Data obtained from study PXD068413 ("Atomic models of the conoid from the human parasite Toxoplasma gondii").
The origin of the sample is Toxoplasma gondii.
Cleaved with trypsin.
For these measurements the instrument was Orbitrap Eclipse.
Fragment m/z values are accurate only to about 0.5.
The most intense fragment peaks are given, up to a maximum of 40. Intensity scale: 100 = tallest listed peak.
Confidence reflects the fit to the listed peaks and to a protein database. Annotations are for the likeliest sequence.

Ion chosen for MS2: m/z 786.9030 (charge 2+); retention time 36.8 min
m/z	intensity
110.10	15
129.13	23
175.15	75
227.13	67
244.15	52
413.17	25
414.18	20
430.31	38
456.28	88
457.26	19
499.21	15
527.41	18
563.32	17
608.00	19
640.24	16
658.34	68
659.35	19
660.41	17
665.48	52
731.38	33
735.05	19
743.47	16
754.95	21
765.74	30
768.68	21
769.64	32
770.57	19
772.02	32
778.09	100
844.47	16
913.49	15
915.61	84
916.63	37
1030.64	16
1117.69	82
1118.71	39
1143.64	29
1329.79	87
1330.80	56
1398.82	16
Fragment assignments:
| m/z | ion |
|---|---|
| 175.15 | y1 |
| 227.13 | b2-NH3 |
| 244.15 | b2 |
| 430.31 | y4 |
| 456.28 | b4 |
| 457.26 | b4 iso1 |
| 563.32 | b11-H2O^2 |
| 608.00 | b12^2 or y12-H2O^2 |
| 640.24 | b6-H2O |
| 658.34 | b6 |
| 659.35 | b6 iso1 |
| 660.41 | y6 |
| 665.48 | y13^2 |
| 731.38 | y7 |
| 743.47 | y14^2 |
| 778.09 | parent-H2O^2 |
| 844.47 | y8 |
| 913.49 | b9 |
| 915.61 | y9 |
| 916.63 | y9 iso1 |
| 1030.64 | y10 |
| 1117.69 | y11 |
| 1118.71 | y11 iso1 |
| 1143.64 | b11 |
| 1329.79 | y13 |
| 1330.80 | y13 iso1 |
| 1398.82 | b14 |
Top candidate: SRPDSDALATEAALR
ID confidence: 99%
Could also be: none
Calculated mass: 1571.7903 Da | Error: +0.7 ppm | Backbone bonds with an ion: 10 of 14 | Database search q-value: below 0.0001 | Source protein: B-box zinc finger domain-containing protein (TGME49_242320, A0A125YZK2) | Protein's organism: Toxoplasma gondii | Measured neutral mass: 1571.791 Da